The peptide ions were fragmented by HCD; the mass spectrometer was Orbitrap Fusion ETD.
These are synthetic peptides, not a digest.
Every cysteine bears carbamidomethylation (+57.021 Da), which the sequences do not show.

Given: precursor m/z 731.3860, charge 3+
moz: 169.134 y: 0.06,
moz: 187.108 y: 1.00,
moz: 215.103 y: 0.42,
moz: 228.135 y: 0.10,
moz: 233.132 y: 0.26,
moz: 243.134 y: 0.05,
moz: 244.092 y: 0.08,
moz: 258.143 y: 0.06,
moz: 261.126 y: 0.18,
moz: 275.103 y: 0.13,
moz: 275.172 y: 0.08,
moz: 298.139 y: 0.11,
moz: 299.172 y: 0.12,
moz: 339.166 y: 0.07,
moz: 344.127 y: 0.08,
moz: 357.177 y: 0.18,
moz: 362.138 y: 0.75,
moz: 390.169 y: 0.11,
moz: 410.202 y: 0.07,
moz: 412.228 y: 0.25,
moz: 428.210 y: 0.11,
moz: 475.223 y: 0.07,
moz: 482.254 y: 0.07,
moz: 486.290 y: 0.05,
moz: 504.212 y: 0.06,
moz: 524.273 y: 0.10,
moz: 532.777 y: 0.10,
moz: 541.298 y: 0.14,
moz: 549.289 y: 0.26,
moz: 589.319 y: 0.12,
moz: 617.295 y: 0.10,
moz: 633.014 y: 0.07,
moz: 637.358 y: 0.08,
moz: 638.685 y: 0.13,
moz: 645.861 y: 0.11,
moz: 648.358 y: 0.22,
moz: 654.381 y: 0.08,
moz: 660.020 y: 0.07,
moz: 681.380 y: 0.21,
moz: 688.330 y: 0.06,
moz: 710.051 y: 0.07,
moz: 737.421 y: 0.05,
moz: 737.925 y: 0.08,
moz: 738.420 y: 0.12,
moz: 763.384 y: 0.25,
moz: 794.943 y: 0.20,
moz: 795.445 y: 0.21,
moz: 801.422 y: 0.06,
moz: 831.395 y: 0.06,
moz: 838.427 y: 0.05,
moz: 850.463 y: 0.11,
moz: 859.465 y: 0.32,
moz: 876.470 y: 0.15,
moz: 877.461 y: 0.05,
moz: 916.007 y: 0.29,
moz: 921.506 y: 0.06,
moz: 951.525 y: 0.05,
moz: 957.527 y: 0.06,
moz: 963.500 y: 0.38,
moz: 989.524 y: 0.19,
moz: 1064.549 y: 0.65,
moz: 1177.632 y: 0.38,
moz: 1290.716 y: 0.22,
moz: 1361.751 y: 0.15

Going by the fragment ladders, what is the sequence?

In neutral form, the 3+ precursor at m/z 731.3860 has a mass of 2191.136 Da.

With water plus a proton (19.018) as the starting point, the y ladder from the C-terminus reads:
y2 275.172: +256.154 = a gap consistent with K + Q
y3 412.228: +137.056 = H
y4 549.289: +137.061 = H
y5 648.358: +99.069 = V
y6 763.384: +115.026 = D
y7 876.470: +113.086 = L/I
y8 963.500: +87.030 = S
y9 1064.549: +101.049 = T
y10 1177.632: +113.083 = L/I
y11 1290.716: +113.084 = L/I
y12 1361.751: +71.035 = A
MH+ minus the last y ion: 830.39 = a stretch that the mass alone does not identify

b ions in order from the N-terminus, measured from a proton (1.007):
b2 215.103: +214.096 = a gap consistent with D + V
b3 362.138: +147.035 = M(+15.99)
b4 475.223: +113.085 = L/I
b ion 831.395: +356.172 = a stretch that the mass alone does not identify

The steps fix {214.096}M(ox)L{356.172}ALLTSLDVHH{256.154}, where a mass stands for residues that they leave open. Mass does not tell L from I, so L stands for either.

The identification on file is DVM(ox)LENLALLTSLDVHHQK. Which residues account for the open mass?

214.096: DV, 214.095 by calculation
356.172: ENL, 356.170 by calculation
256.154: QK, 256.154 by calculation
The peptide's calculated mass is 2191.131 Da.

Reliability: very strong
Labelled peaks: 187.108 = a2+ | 362.138 = b3+ | 1064.549 = y9+ | 215.103 = b2+ | 1177.632 = y10+ | 963.500 = y8+ | 859.465 = y15++ | 916.007 = y16++ | 233.132 = internal M(ox)L-CO | 549.289 = y4+ | 763.384 = y6+ | 412.228 = y3+ | 1290.716 = y11+ | 648.358 = y5+ | 795.445 = y14++ isotope | 681.380 = y12++ | 794.943 = y14++ | 989.524 = y17++ | 261.126 = internal M(ox)L | 357.177 = internal LEN | 876.470 = y7+ | 1361.751 = y12+ | 589.319 = y10++ | 738.420 = y13++ isotope | 299.172 = internal NLA | 850.463 = y15-H2O++ | 645.861 = y11++ | 428.210 = internal ENLA | 298.139 = b3-CH4SO+ | 390.169 = internal M(ox)LE | 532.777 = y9++ | 228.135 = internal NL | 344.127 = b3-H2O+ | 275.172 = y2+ | 244.092 = internal EN | 737.925 = y13++ | 660.020 = y17+++ | 339.166 = internal LEN-H2O | 475.223 = b4+ | 710.051 = precursor-CH4SO+++ | 482.254 = y8++ | 258.143 = y2-NH3+ | 504.212 = internal M(ox)LEN | 957.527 = y17-CH4SO++ | 831.395 = b7+ | 838.427 = b8-CH4SO+ | 951.525 = b9-CH4SO+ | 877.461 = y7+ isotope | 243.134 = internal LE